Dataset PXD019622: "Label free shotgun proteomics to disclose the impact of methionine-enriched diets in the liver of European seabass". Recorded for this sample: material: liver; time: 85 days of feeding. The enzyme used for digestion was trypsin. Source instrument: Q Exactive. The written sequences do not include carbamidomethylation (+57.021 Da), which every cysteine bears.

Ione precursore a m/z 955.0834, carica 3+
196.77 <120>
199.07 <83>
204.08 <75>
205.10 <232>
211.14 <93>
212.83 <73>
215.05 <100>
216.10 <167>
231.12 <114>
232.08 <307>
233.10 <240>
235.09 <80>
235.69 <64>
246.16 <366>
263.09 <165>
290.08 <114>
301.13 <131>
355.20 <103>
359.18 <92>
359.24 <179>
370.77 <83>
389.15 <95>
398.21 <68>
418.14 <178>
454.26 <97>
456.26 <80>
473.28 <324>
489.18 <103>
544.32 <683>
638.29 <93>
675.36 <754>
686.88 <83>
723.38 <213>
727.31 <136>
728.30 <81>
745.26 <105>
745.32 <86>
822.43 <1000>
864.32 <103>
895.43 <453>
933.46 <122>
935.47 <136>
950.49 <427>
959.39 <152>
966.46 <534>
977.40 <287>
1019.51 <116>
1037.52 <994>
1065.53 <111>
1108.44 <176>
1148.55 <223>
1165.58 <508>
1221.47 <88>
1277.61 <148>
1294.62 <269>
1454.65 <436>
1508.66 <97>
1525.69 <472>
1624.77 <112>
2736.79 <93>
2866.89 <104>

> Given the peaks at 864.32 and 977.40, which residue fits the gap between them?
The step is 113.08; leucine or isoleucine (L/I) has residue mass 113.08 and matches it.

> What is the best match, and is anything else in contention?
TMEDSWNIMMVACEQSQFMANLAR
ID confidence: confident
Other contenders: nothing close

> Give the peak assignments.
internal AC-CO	204.08
a2+	205.10
internal QS	216.10
internal MV	231.12
internal AC	232.08
b2+	233.10
internal MM-CO	235.09
y2+	246.16
internal MM	263.09
internal CE	290.08
internal WN	301.13
internal NIM	359.18
y3+	359.24
internal DSW	389.15
internal CEQ	418.14
y4-NH3+	456.26
y4+	473.28
internal ACEQ	489.18
y5+	544.32
y6+	675.36
y7+	822.43
b7+	864.32
y8-NH3+	933.46
y8+	950.49
b8-H2O+	959.39
b8+	977.40
y9-H2O+	1019.51
y9+	1037.52
b9+	1108.44
y10-NH3+	1148.55
y10+	1165.58
b10-H2O+	1221.47
y11+	1294.62
y12+	1454.65
y13-NH3+	1508.66
y13+	1525.69
y14+	1624.77

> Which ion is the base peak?
The ion y7+ gives the peak at m/z 822.43; it corresponds to the last 7 residues (FMANLAR), charge 1+.

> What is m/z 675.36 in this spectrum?
m/z 675.36: y6+, the last 6 residues (MANLAR), charge 1+.

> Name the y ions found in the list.
y2, y3, y4, y5, y6, y7, y8, y9, y10, y11, y12, y13 and y14.

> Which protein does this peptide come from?
Catechol-O-methyltransferase domain containing 1 (A0A8P4KNX4), residues 70 to 93 (shared; other genes: 3).